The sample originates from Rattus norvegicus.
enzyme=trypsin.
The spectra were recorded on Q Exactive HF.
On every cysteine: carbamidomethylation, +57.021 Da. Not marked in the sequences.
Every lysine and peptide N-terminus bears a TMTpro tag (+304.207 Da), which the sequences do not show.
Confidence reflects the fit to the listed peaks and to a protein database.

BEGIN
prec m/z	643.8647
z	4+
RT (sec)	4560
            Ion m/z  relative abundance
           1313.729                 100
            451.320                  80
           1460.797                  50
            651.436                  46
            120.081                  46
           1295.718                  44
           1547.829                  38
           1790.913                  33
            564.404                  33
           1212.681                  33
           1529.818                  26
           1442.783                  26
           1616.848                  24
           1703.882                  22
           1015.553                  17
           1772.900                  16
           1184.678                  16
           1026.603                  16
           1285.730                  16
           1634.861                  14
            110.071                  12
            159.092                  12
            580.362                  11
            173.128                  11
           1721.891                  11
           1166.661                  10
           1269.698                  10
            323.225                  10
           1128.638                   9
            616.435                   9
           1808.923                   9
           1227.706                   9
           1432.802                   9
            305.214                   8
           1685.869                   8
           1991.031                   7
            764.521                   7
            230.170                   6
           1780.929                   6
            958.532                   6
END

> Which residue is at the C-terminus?
K = lysine.

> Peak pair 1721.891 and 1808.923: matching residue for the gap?
The step is 87.032; serine (S) has residue mass 87.032 and matches it.

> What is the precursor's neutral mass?
2571.430 Da, i.e. (m/z − 1.00728) × 4.

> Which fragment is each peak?
120.08: imm(F), 159.09: imm(W), 305.21: whole tag, 451.32: y1, 564.40: y2, 651.44: y3, 764.52: y4, 1026.60: b7, 1184.68: a8, 1212.68: b8, 1285.73: a9, 1295.72: b9-H2O, 1313.73: b9, 1432.80: a10, 1442.78: b10-H2O, 1460.80: b10, 1529.82: b11-H2O, 1547.83: b11, 1616.85: b12-H2O, 1634.86: b12, 1703.88: b13-H2O, 1721.89: b13, 1780.93: a14, 1790.91: b14-H2O, 1808.92: b14, 1991.03: b16-H2O

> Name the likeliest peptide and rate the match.
RPPGNISWTFSSSSLSLK
Probability correct: 99%